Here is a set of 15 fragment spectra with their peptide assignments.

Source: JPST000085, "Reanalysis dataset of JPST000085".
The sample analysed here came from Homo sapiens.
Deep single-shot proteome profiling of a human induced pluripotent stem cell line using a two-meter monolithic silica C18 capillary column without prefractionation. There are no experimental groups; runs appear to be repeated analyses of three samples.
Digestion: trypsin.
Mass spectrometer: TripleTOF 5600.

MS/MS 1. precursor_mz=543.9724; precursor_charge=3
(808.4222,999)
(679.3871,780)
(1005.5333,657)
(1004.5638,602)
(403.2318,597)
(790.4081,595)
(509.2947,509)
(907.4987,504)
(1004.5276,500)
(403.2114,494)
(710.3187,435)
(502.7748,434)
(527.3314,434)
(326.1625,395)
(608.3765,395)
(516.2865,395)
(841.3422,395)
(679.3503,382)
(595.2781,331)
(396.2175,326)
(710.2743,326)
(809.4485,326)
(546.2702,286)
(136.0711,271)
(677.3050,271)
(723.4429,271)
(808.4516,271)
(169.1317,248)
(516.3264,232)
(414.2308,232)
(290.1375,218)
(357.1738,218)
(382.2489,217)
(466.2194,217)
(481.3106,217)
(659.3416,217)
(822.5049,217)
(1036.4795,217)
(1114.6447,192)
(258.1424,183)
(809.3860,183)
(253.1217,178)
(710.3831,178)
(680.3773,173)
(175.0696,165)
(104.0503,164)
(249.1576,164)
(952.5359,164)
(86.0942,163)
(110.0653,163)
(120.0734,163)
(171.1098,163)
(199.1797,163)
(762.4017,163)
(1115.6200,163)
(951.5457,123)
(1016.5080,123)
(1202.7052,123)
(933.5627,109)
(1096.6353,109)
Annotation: 403.2318 (y3 +LDR); 679.3871 (y5 +YL); 808.4222 (y6 +E); 907.4987 (y7 +V); 1004.5276 (y8 +P); 502.7748 (y8++); 171.1098 (b2 +LG); 723.4429 (b8); 822.5049 (b9 +V); 951.5457 (b10 +E); 790.4081 (y6-H2O); 608.3765 (b7-H2O); 86.0942 (imm(L/I))
Proposed peptide: LGLGSVVPVEYLLDR
ID confidence: 90%

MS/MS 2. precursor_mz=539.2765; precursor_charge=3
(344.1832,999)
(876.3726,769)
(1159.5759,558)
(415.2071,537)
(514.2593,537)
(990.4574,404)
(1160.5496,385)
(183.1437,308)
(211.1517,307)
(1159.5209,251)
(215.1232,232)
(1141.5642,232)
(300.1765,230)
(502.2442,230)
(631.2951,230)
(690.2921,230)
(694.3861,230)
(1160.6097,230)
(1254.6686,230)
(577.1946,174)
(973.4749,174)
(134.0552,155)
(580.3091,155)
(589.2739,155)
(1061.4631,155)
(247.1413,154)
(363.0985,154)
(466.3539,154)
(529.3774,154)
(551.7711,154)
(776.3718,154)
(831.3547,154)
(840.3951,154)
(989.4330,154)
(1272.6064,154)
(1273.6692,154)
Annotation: 344.1832 (y3 +PID); 300.1765 (b2 +LW); 514.2593 (b4 +DV); 876.3726 (b7 +SC[Carbamidomethyl]D); 989.4330 (b8 +L); 1272.6064 (b11 +LGL); 363.0985 (internal SC[Carbamidomethyl]D)
Proposed peptide: LWDVSC[Carbamidomethyl]DLLGLPID
ID confidence: 90%

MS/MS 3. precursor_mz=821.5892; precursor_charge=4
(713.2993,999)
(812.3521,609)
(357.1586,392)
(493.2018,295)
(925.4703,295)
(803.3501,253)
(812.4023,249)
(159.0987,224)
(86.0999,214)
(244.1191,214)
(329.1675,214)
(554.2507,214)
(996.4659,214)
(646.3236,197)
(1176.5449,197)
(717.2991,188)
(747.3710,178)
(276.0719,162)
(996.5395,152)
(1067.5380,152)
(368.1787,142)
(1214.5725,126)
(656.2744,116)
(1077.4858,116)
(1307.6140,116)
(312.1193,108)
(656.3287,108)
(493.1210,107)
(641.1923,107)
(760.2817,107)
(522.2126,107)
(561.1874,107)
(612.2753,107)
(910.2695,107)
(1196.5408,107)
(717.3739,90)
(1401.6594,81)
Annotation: 493.2018 (y4); 656.2744 (y5 +Y); 713.2993 (y6 +G); 812.3521 (y7 +V); 996.4659 (y9 +AI); 1067.5380 (y10 +A); 1196.5408 (y11 +E); 357.1586 (b3 +[Acetyl]-AGW); 1176.5449 (b10); 1307.6140 (y12-NH3); 717.2991 (b6-H2O); 329.1675 (a3); 493.1210 (internal C[Carbamidomethyl]DGC[Carbamidomethyl])
Proposed peptide: [Acetyl]-AGWQSYVDNLMC[Carbamidomethyl]DGC[Carbamidomethyl]C[Carbamidomethyl]QEAAIVGYC[Carbamidomethyl]DAK
ID confidence: 90%

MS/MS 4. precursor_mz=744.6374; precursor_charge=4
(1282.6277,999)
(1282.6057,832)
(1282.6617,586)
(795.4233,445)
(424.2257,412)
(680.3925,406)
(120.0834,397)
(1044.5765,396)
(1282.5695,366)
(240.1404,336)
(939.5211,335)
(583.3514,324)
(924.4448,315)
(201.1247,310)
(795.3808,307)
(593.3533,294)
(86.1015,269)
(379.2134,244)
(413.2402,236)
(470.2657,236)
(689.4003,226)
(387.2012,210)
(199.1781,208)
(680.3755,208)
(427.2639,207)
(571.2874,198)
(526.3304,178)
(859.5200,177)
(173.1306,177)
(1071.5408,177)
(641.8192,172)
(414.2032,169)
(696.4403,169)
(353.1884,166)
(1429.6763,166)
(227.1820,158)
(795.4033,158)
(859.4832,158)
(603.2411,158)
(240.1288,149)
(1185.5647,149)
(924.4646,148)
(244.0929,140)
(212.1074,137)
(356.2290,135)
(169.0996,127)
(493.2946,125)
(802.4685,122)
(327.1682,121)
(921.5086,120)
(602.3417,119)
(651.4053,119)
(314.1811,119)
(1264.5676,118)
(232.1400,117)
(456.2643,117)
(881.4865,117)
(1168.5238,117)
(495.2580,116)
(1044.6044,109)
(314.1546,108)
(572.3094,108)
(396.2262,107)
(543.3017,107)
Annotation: 232.1400 (y2 +GR); 379.2134 (y3 +F); 593.3533 (y5 +TL); 680.3755 (y6 +S); 795.4033 (y7 +D); 924.4448 (y8 +E); 1185.5647 (y10 +NF); 1282.6057 (y11 +P); 641.8192 (y11++); 1429.6763 (y12 +F); 427.2639 (b4); 526.3304 (b5 +V); 583.3514 (b6 +G); 696.4403 (b7 +L); 939.5211 (b9 +QD); 1168.5238 (y10-NH3); 921.5086 (b9-H2O); 199.1781 (a2); 327.1682 (internal SPAA); 413.2402 (internal LEAV); 414.2032 (internal GLQD); 470.2657 (internal LQDI); 571.2874 (internal PSPAAF); 603.2411 (internal PNFED); 120.0834 (imm(F))
Proposed peptide: ILEAVGLQDIAPSPAAFPNFEDSTLFGR
ID confidence: 90%

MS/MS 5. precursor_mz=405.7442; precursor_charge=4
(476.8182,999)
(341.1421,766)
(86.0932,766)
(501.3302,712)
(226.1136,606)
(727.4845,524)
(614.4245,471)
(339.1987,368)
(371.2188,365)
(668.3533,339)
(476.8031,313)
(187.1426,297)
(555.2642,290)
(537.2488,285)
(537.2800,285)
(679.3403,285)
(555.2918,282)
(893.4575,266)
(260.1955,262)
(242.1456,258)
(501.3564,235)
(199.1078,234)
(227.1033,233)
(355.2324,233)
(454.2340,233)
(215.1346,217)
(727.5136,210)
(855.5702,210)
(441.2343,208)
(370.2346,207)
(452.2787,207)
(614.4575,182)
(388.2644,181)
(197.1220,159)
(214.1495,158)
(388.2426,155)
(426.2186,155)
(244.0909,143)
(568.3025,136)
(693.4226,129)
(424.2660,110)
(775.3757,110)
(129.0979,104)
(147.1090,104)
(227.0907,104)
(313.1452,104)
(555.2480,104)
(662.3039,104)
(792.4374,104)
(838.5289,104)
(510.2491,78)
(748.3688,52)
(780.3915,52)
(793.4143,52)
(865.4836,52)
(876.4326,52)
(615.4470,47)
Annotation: 260.1955 (y2 +LK); 501.3302 (y4 +LQ); 614.4245 (y5 +L); 727.5136 (y6 +I); 855.5702 (y7 +Q); 476.8182 (y8++ +P); 441.2343 (b4); 668.3533 (b6 +NL); 893.4575 (b8 +PQ); 838.5289 (y7-NH3); 876.4326 (b8-NH3); 187.1426 (a2); 865.4836 (a8); 355.2324 (internal QIL); 679.3403 (internal PENLPQ)
Proposed peptide: ITPENLPQILLQLK
ID confidence: 99%

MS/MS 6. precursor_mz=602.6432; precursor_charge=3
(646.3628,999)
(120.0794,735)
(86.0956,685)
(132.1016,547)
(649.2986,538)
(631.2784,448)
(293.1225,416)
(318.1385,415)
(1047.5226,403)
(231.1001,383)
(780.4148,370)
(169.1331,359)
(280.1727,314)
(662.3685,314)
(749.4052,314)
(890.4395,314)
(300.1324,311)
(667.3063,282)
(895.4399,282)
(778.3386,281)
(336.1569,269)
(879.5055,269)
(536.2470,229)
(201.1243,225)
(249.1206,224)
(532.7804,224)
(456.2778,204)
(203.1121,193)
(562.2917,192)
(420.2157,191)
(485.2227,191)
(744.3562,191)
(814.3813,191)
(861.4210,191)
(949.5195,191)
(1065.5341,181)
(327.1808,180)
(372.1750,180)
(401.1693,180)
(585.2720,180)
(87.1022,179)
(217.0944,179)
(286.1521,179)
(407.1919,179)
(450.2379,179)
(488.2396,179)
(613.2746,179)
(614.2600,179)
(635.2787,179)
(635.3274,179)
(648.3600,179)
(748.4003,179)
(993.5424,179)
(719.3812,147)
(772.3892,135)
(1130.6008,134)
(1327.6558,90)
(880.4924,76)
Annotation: 132.1016 (y1 +L); 780.4148 (y6); 336.1569 (b3 +FST); 667.3063 (b6 +ETT); 635.3274 (b11++); 648.3600 (y5-NH3); 662.3685 (y11-H2O++); 217.0944 (b2-H2O); 318.1385 (b3-H2O); 407.1919 (internal DKY); 86.0956 (imm(L/I)); 120.0794 (imm(F))
Proposed peptide: FSTETTFLVDKYEIL
ID confidence: 90%

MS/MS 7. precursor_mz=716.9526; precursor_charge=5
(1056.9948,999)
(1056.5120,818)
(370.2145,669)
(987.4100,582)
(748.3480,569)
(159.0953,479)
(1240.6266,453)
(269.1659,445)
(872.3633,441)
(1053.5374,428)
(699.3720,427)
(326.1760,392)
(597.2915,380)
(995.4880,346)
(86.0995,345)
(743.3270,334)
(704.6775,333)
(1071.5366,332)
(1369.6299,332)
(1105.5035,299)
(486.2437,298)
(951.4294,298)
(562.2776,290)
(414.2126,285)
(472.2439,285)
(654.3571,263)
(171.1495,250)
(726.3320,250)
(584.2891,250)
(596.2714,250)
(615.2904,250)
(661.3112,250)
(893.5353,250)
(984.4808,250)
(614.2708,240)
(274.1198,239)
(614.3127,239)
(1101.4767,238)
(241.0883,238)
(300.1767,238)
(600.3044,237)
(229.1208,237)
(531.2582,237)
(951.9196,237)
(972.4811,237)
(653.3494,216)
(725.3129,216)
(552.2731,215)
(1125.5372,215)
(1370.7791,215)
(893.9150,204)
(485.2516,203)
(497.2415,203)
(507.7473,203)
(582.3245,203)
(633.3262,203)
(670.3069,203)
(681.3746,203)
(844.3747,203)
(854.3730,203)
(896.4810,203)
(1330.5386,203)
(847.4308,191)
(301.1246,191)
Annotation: 269.1659 (y2 +HL); 370.2145 (y3 +T); 614.2708 (y5 +ED); 743.3270 (y6 +E); 872.3633 (y7 +E); 987.4100 (y8 +D); 1330.5386 (y11 +DDL); 893.9150 (y15++); 596.2714 (y15+++); 951.4294 (y16++ +D); 1056.5120 (y18++ +PL); 704.6775 (y18+++); 699.3720 (b7); 984.4808 (b10 +LGD); 1071.5366 (b11 +S); 725.3129 (y6-H2O); 854.3730 (y7-H2O); 681.3746 (b7-H2O); 1053.5374 (b11-H2O); 171.1495 (a2); 326.1760 (internal PLD); 472.2439 (internal KDDL); 86.0995 (imm(L/I)); 159.0953 (imm(W))
Proposed peptide: VVSLNGELGDSWIVPLDNLTKDDLDEEEDTHL
ID confidence: 90%

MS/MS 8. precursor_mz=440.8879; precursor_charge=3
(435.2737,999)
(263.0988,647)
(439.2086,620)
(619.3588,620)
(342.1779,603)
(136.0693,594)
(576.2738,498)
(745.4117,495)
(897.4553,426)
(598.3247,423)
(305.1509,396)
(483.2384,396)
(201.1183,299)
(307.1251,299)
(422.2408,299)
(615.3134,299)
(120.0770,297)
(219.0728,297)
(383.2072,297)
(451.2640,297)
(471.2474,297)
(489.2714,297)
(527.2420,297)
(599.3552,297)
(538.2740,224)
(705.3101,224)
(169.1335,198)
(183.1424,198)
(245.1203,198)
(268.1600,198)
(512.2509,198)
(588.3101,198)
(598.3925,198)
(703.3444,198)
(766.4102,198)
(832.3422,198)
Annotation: 435.2737 (y3 +LFR); 598.3247 (y4 +Y); 745.4117 (y5 +F); 576.2738 (b5)
Proposed peptide: ESYPVFYLFR
ID confidence: 90%

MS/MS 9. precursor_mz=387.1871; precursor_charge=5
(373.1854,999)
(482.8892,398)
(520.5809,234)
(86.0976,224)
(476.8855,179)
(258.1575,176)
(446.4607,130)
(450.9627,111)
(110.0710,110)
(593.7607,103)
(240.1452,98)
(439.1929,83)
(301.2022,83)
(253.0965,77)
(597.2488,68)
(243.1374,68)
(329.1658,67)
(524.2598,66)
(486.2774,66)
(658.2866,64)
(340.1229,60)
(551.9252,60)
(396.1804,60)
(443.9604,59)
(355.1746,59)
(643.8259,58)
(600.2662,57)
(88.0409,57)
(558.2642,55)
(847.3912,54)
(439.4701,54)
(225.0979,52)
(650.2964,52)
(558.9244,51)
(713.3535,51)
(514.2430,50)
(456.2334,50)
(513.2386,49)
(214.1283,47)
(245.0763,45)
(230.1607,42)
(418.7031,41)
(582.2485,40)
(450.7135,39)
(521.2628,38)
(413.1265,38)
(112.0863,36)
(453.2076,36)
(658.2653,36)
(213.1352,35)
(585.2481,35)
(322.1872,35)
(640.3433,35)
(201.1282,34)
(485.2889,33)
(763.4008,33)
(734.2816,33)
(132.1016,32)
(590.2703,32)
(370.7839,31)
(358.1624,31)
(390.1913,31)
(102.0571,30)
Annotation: 132.1016 (y1 +L); 513.2386 (y4 +HDE); 600.2662 (y5 +S); 713.3535 (y6 +I); 643.8259 (y11++); 482.8892 (y12+++ +C[Carbamidomethyl]); 520.5809 (y13+++ +L); 558.9244 (y14+++ +D); 258.1575 (b2 +RT); 373.1854 (b3 +D); 486.2774 (b4 +L); 243.1374 (y2-H2O); 358.1624 (y3-H2O); 582.2485 (y5-H2O); 240.1452 (b2-H2O); 355.1746 (b3-H2O); 230.1607 (a2); 225.0979 (internal SH); 245.0763 (internal DE); 253.0965 (internal DH); 322.1872 (internal HAL); 413.1265 (internal C[Carbamidomethyl]DH); 86.0976 (imm(L/I)); 88.0409 (imm(D)); 102.0571 (imm(E)); 110.0710 (imm(H)); 112.0863 (imm(R-NH3))
Proposed peptide: RTDLC[Carbamidomethyl]DHALHISHDEL
ID confidence: 90%

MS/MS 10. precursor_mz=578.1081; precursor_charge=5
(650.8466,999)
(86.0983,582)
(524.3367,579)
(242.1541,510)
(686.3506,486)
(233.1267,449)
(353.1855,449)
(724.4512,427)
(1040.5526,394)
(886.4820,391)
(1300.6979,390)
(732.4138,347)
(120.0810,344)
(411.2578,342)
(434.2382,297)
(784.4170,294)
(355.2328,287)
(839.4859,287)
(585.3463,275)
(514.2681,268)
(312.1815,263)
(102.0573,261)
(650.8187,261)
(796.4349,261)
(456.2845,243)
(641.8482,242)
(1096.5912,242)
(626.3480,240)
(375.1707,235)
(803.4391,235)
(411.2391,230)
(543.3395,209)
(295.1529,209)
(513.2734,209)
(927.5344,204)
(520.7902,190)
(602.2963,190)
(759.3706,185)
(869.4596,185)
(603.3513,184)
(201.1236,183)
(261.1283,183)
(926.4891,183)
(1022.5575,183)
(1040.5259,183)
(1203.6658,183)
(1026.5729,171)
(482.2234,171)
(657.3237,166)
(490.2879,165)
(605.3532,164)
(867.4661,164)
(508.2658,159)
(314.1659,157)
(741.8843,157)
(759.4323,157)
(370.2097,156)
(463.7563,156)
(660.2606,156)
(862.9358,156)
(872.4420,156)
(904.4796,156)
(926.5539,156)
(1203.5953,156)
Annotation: 312.1815 (y2 +HR); 411.2391 (y3 +V); 524.3367 (y4 +L); 724.4512 (y6 +TV); 839.4859 (y7 +D); 926.4891 (y8 +S); 463.7563 (y8++); 1040.5526 (y9 +N); 1203.5953 (y10 +Y); 650.8466 (y11++ +P); 686.3506 (y12++ +A); 242.1541 (b2 +IQ); 355.2328 (b3 +L); 456.2845 (b4 +T); 603.3513 (b5 +F); 803.4391 (b7 +EA); 904.4796 (b8 +T); 295.1529 (y2-NH3); 1022.5575 (y9-H2O); 741.8843 (y13-H2O++); 862.9358 (y15-NH3++); 585.3463 (b5-H2O); 886.4820 (b8-H2O); 201.1236 (internal TV); 370.2097 (internal LQQ); 375.1707 (internal PYN); 86.0983 (imm(L/I)); 120.0810 (imm(F))
Proposed peptide: IQLTFEATLQQLEAPYNSDTVLVHR
ID confidence: 99%

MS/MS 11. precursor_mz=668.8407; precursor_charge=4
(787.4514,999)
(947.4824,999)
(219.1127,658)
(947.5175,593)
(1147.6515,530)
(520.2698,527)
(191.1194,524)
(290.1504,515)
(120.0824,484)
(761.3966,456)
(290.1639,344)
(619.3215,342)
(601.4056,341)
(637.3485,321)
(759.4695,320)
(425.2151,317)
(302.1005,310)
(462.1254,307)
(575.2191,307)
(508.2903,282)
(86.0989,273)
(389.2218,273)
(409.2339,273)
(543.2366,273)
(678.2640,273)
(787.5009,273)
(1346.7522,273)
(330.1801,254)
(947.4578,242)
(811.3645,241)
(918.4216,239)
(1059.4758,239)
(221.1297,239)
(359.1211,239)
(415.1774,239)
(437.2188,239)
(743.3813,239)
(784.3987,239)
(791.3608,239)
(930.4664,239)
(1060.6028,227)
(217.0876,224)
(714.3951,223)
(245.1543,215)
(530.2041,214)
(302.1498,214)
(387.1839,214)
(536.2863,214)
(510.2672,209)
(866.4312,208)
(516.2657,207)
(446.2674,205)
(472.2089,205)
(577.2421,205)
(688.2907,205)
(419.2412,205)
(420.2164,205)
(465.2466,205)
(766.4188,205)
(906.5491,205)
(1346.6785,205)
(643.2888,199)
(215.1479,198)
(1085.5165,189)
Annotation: 787.4514 (y7); 947.4824 (y8 +C[Carbamidomethyl]); 1346.6785 (y12); 219.1127 (b2 +AF); 290.1504 (b3 +A); 437.2188 (b4 +F); 536.2863 (b5 +V); 784.3987 (b7 +TF); 930.4664 (y8-NH3); 465.2466 (y8-H2O++); 619.3215 (b6-H2O); 191.1194 (a2); 508.2903 (a5); 359.1211 (internal DDQ); 462.1254 (internal C[Carbamidomethyl]GED); 86.0989 (imm(L/I)); 120.0824 (imm(F))
Proposed peptide: AFAFVTFADDQIAQSLC[Carbamidomethyl]GEDLIIK
ID confidence: 90%

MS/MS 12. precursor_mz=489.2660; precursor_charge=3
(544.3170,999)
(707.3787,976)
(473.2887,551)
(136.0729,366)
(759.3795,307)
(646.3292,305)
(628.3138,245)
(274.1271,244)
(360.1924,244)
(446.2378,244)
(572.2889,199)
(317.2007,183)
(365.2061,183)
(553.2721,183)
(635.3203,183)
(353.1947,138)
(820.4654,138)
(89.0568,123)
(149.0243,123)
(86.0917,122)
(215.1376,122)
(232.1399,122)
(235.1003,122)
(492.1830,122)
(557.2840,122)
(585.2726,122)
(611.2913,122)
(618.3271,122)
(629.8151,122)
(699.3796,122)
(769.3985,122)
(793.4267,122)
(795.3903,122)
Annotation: 232.1399 (y2 +GR); 360.1924 (y3 +Q); 473.2887 (y4 +L); 544.3170 (y5 +A); 707.3787 (y6 +Y); 820.4654 (y7 +I); 274.1271 (b2 +C[Carbamidomethyl]L); 646.3292 (b6); 557.2840 (b5-H2O); 628.3138 (b6-H2O); 618.3271 (a6); 215.1376 (internal LT); 136.0729 (imm(Y))
Proposed peptide: C[Carbamidomethyl]LLTSAIYALQGR
ID confidence: 99%

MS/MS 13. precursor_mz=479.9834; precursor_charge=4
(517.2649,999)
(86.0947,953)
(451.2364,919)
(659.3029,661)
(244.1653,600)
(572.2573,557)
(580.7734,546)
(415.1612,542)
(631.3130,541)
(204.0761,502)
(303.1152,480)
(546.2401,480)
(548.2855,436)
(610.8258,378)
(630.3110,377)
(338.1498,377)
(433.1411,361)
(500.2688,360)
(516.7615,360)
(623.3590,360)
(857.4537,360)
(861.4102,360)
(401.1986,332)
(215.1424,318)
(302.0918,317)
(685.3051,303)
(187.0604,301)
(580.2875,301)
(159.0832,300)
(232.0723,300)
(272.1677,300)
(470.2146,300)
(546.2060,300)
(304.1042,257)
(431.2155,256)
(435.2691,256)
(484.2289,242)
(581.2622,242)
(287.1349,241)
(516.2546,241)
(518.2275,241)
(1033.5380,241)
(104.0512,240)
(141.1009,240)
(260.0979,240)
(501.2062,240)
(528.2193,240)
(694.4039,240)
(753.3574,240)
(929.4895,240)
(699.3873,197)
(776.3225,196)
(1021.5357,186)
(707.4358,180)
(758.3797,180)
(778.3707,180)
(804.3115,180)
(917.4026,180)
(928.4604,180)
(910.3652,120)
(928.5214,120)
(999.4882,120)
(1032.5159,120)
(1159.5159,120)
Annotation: 244.1653 (y2 +PK); 623.3590 (y5 +HEL); 857.4537 (y7 +YA); 500.2688 (y9++ +AA); 580.2875 (y10++ +C[Carbamidomethyl]); 659.3029 (b6); 758.3797 (b7 +V); 528.2193 (b5-H2O); 215.1424 (a2); 631.3130 (a6); 303.1152 (internal C[Carbamidomethyl]AA); 338.1498 (internal AHE); 433.1411 (internal EGDM); 86.0947 (imm(L/I)); 104.0512 (imm(M))
Proposed peptide: IEGDMIVC[Carbamidomethyl]AAYAHELPK
ID confidence: 90%

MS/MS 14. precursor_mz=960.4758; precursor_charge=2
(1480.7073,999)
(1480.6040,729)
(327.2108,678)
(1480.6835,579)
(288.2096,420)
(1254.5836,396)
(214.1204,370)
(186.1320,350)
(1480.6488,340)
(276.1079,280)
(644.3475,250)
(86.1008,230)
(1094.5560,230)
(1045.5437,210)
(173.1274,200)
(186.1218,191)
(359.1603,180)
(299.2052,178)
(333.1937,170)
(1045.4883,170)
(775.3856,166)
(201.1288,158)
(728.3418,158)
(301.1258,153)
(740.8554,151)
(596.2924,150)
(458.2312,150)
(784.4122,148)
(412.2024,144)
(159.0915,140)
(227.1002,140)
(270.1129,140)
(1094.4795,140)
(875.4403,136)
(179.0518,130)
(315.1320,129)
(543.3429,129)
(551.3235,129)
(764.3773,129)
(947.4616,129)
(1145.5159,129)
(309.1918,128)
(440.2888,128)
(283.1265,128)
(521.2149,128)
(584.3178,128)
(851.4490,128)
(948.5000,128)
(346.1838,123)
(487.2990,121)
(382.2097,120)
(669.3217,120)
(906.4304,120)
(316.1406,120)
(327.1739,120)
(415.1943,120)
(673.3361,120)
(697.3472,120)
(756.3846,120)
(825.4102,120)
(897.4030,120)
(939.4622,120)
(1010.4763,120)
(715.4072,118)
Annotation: 288.2096 (y2 +LR); 784.4122 (y6); 947.4616 (y7 +Y); 1094.5560 (y8 +F); 1254.5836 (y9 +C[Carbamidomethyl]); 1480.6488 (y11 +PE); 214.1204 (b2 +NV); 327.2108 (b3 +L); 440.2888 (b4 +L); 309.1918 (b3-H2O); 186.1218 (a2); 299.2052 (a3)
Proposed peptide: NVLLPEC[Carbamidomethyl]FYSFFDLR
ID confidence: 90%

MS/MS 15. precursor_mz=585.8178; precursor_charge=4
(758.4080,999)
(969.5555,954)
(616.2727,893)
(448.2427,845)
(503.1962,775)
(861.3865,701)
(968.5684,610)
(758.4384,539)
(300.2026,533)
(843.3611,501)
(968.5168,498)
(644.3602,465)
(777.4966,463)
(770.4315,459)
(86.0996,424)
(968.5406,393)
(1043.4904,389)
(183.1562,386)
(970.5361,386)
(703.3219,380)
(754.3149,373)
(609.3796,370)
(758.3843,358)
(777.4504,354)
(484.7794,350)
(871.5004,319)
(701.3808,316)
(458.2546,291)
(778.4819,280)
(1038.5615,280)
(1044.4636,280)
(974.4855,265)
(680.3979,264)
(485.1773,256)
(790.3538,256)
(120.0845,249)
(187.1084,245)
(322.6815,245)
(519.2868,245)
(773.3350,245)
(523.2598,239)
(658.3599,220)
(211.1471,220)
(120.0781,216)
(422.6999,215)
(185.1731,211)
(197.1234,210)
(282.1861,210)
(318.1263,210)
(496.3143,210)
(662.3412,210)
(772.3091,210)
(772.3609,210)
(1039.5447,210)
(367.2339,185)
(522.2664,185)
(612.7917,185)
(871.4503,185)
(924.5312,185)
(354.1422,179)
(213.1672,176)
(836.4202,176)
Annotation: 448.2427 (y3 +LC[Carbamidomethyl]R); 644.3602 (y5 +PV); 322.6815 (y5++); 701.3808 (y6 +G); 758.4080 (y7 +G); 871.5004 (y8 +L); 968.5406 (y9 +P); 484.7794 (y9++); 503.1962 (b4); 616.2727 (b5 +L); 703.3219 (b6 +S); 790.3538 (b7 +S); 861.3865 (b8 +A); 318.1263 (y2-NH3); 485.1773 (b4-H2O); 843.3611 (b8-H2O); 1043.4904 (b10-H2O); 367.2339 (internal VPLG); 86.0996 (imm(L/I))
Proposed peptide: HSYDLSSAISVLVPLGGPVLC[Carbamidomethyl]R
ID confidence: 90%